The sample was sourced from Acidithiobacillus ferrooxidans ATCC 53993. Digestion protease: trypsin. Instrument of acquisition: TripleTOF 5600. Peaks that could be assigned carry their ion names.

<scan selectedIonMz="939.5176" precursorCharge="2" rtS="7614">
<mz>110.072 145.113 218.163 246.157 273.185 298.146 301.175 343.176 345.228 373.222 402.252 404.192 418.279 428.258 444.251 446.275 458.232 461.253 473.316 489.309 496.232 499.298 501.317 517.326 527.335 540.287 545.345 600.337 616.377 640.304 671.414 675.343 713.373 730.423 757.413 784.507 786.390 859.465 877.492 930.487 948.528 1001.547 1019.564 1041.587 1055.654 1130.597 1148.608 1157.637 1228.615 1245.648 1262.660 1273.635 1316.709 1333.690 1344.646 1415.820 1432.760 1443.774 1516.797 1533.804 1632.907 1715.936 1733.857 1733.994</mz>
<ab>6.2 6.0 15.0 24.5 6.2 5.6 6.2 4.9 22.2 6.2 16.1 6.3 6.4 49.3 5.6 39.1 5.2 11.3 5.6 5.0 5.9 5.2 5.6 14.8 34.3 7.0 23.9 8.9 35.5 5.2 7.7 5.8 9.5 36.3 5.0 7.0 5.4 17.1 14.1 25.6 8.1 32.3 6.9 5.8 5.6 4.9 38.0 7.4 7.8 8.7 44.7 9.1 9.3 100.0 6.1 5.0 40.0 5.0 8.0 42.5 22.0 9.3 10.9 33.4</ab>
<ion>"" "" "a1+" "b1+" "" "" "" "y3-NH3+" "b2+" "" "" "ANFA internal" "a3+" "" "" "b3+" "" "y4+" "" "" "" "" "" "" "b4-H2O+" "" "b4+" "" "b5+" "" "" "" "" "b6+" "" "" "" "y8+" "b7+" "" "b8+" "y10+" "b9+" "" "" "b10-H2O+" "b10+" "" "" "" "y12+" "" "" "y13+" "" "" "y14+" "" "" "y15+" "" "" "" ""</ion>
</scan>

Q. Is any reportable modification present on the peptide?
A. Yes, list an iTRAQ 4-plex tag on the N-terminus.

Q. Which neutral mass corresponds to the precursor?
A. Applying (m/z − 1.00728) × 2 yields 1877.021 Da.

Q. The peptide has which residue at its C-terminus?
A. It is arginine (R).

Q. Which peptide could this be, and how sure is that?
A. {"(+144.10)-TVTVANFAAELGVTNAR": "secure, 99%"}

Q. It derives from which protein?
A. Translation initiation factor IF-2 (infB, A0A179BF13), residues 2 to 18.